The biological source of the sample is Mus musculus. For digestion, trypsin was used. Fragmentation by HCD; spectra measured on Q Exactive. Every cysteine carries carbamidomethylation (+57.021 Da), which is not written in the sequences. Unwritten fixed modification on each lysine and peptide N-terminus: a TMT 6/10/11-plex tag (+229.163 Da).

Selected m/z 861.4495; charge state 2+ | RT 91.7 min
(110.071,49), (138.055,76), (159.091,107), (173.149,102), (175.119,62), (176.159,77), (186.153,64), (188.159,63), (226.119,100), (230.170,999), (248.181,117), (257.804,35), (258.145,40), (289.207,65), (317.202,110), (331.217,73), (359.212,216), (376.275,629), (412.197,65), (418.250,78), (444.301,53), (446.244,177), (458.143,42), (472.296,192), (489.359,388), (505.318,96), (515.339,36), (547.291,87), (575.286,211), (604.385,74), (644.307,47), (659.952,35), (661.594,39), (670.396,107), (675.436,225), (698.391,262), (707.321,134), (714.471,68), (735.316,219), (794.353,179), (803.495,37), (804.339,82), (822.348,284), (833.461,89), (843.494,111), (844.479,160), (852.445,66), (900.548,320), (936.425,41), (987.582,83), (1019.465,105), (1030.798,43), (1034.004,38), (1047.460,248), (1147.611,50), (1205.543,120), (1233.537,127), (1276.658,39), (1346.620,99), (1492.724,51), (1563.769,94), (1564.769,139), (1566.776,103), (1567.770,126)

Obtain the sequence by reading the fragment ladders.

The precursor m/z of 861.4495 at charge 2+ translates to a neutral mass of 1720.884 Da.

y series, reading in from the C-terminus, initial value water plus a proton (19.018):
y1 376.275: +357.257 = K(+229.16)
y2 489.359: +113.084 = L/I
y3 675.436: +186.077 = W
y4 803.495: +128.059 = Q
y5 900.548: +97.053 = P
y6 987.582: +87.034 = S
y7 1147.611: +160.029 = C(+57.02)
y8 1276.658: +129.047 = E
Last y ion to MH+: 445.23 = a gap, perhaps D + T, or E + S, after taking off the terminal +229.16

From the N-terminus, the b series, with one proton (1.007) as its origin:
b1 317.202: +316.195 = S with the terminal +229.16
b2 446.244: +129.042 = E
b3 575.286: +129.042 = E
b4 735.316: +160.030 = C(+57.02)
b5 822.348: +87.032 = S
b7 1047.460: +225.112 = a gap, perhaps P + Q
b8 1233.537: +186.077 = W
b9 1346.620: +113.083 = L/I
The last b ion falls 357.26 short of MH+ minus water, which corresponds to K(+229.16)

For the matched peptide, SEECSPQWLK, the calculated mass is 1720.886 Da. Caveat: nothing in these steps tells L from I.

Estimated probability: 0.99
Fragment annotation: imm(W) = 159.091 | internal-PQ = 226.119 | cleaved tag = 230.170 | a1 = 289.207 | b1 = 317.202 | y1 = 376.275 | internal-PQW = 412.197 | a2 = 418.250 | b2 = 446.244 | y2 = 489.359 | a3 = 547.291 | b3 = 575.286 | y3 = 675.436 | a4 = 707.321 | b4 = 735.316 | a5 = 794.353 | y4 = 803.495 | b5-18 = 804.339 | b5 = 822.348 | p-18^2 = 852.445 | y5 = 900.548 | y6 = 987.582 | a7 = 1019.465 | b7 = 1047.460 | y7 = 1147.611 | a8 = 1205.543 | b8 = 1233.537 | y8 = 1276.658 | b9 = 1346.620